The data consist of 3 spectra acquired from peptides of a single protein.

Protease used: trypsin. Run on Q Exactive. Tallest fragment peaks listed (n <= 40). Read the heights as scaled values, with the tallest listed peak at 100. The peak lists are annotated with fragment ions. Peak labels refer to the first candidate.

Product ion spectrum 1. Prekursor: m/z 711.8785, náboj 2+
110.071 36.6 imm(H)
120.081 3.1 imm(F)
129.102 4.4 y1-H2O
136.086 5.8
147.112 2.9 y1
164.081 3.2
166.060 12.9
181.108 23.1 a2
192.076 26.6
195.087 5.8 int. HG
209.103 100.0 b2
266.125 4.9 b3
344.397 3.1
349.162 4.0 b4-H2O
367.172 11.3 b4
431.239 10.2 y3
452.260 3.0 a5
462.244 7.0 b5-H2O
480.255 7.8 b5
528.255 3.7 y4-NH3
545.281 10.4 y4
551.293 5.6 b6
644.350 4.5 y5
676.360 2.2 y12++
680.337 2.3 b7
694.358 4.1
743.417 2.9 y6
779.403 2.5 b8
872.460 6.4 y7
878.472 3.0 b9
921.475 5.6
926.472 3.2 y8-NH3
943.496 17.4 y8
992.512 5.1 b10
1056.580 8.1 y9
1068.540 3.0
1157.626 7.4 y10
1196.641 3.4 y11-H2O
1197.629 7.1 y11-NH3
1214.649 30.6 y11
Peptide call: AHGTIAEVVNHFK
Certainty: 0.99

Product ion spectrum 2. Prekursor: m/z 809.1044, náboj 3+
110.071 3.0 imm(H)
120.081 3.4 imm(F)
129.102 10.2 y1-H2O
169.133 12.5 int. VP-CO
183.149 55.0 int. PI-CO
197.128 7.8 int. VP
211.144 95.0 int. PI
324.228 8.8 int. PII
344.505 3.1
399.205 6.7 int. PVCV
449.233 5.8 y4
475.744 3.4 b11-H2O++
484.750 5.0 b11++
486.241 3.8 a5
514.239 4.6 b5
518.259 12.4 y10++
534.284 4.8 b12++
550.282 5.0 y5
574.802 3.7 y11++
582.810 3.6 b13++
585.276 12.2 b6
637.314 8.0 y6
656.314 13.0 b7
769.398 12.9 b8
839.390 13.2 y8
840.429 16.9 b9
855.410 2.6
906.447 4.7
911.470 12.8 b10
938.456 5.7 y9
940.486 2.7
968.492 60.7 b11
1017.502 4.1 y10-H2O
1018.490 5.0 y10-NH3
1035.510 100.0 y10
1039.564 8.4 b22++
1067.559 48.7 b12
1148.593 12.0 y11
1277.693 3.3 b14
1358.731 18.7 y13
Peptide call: TGAFHAAIAAGVPIIPVCVSTTSNK
Certainty: 0.99

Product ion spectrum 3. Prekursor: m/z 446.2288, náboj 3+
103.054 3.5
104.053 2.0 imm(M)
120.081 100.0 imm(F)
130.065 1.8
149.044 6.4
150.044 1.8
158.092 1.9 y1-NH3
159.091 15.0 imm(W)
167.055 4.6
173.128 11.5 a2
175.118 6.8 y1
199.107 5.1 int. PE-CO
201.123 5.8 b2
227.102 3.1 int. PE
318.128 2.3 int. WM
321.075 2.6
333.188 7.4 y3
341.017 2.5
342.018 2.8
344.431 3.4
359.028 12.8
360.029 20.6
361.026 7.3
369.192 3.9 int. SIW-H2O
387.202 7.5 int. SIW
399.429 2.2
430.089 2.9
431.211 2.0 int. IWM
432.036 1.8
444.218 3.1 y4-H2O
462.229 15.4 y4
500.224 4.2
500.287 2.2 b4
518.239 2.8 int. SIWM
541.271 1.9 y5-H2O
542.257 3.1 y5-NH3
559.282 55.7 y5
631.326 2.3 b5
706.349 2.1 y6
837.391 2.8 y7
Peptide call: ISIWMFPEGTR
Certainty: 0.90
Lower-ranked matches: ISWIMFPEGTR (0.05)
The peaks leave doubt about the order of one residue pair.

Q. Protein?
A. 1-acyl-sn-glycerol-3-phosphate acyltransferase (plsC, P26647, Escherichia coli).

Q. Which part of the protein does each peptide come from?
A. AHGTIAEVVNHFK (124-136), ISIWMFPEGTR (140-150), TGAFHAAIAAGVPIIPVCVSTTSNK (161-185).

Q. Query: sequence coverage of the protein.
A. Residues covered: 49; residues in the protein: 245; coverage: 20%.